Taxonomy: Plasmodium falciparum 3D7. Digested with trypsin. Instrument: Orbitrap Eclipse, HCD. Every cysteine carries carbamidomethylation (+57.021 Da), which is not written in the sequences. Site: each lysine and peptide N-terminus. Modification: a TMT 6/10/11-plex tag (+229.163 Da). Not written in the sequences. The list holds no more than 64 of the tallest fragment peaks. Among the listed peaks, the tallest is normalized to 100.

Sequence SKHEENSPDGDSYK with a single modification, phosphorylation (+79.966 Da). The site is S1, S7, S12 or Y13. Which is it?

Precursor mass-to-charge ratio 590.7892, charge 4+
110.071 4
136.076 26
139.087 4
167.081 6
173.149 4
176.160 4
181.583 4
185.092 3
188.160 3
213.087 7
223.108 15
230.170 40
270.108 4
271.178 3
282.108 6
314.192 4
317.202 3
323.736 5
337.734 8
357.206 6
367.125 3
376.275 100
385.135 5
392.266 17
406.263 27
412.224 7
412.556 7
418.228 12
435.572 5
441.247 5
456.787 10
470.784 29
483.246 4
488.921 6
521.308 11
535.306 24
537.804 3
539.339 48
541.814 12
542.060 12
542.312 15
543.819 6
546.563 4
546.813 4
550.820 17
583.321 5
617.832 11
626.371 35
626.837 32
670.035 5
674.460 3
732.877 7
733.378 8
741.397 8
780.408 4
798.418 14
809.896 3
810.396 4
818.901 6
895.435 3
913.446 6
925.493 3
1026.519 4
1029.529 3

For y3 at 626.371, y4 at 741.397 and y5 at 798.418, S7 gives a match and placement on S12 gives none. The assignment to S7 agrees with b3 2+ at 406.263, b4 2+ at 470.784 and b5 2+ at 535.306, while the assignment to S1 does not. What is seen for y2 at 539.339, y3 at 626.371 and y5 at 798.418 fits S7 and does not fit Y13. The modification is assigned to S7: SKHEENS[Phospho]PDGDSYK.

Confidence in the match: near certain, 99%
Fragment annotation: 110.071 [imm(H)]; 136.076 [imm(Y)]; 185.092 [internal PD-CO]; 213.087 [internal PD]; 230.170 [whole tag]; 270.108 [internal PDG]; 271.178 [b3 3+]; 314.192 [b4 3+]; 317.202 [b1]; 337.734 [b2 2+]; 357.206 [b5 3+]; 376.275 [y1]; 385.135 [internal PDGD]; 406.263 [b3 2+]; 470.784 [b4 2+]; 535.306 [b5 2+]; 539.339 [y2]; 583.321 [b6-H2O 2+]; 626.371 [y3]; 626.837 [b7-H3PO4 2+]; 674.460 [b2]; 732.877 [b9-H3PO4 2+]; 733.378 [b9-H3PO4 2+ M+1]; 741.397 [y4]; 780.408 [y5-H2O]; 798.418 [y5]; 818.901 [b11-H3PO4 2+]; 895.435 [y6-H2O]; 913.446 [y6]